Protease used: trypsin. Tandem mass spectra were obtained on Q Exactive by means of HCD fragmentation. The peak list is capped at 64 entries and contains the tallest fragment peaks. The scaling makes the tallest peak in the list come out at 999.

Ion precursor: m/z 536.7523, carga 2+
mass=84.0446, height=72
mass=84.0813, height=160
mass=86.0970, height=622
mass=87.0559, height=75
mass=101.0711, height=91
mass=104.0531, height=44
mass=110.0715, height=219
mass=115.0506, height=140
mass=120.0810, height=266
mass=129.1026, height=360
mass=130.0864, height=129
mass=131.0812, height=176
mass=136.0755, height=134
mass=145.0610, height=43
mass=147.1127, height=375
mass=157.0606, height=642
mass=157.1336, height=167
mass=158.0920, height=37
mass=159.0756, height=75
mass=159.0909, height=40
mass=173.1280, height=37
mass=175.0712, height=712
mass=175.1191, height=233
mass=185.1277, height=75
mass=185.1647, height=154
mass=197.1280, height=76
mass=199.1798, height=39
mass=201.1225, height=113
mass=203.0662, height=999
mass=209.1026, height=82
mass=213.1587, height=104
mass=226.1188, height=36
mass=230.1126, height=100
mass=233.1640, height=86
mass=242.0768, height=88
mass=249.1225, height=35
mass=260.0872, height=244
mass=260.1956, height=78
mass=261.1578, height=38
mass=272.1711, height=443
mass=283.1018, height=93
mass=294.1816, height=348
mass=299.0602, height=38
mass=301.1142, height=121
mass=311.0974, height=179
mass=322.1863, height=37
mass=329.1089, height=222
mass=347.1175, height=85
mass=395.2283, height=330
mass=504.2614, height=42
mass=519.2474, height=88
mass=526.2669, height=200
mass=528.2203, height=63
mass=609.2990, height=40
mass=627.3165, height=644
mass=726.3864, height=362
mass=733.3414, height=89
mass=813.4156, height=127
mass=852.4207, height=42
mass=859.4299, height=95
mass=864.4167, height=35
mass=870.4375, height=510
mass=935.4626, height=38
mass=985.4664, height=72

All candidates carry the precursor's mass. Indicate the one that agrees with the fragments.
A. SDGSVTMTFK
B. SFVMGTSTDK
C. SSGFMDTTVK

Choice A, SDGSVTMTFK. Matched b and y ions per candidate: 12 for A, 2 for B and 3 for C.

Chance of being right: 0.99
Identified fragments: 147.1127 y1; 294.1816 y2; 395.2283 y3; 526.2669 y4; 627.3165 y5; 726.3864 y6; 813.4156 y7; 870.4375 y8; 985.4664 y9; 203.0662 b2; 260.0872 b3; 347.1175 b4; 129.1026 y1-H2O; 130.0864 y1-NH3; 852.4207 y8-H2O; 242.0768 b3-H2O; 329.1089 b4-H2O; 175.0712 a2; 145.0610 internal GS; 173.1280 internal VT-CO; 201.1225 internal VT; 249.1225 internal TF; 84.0813 Imm-K-NH3; 104.0531 Imm-M; 120.0810 Imm-F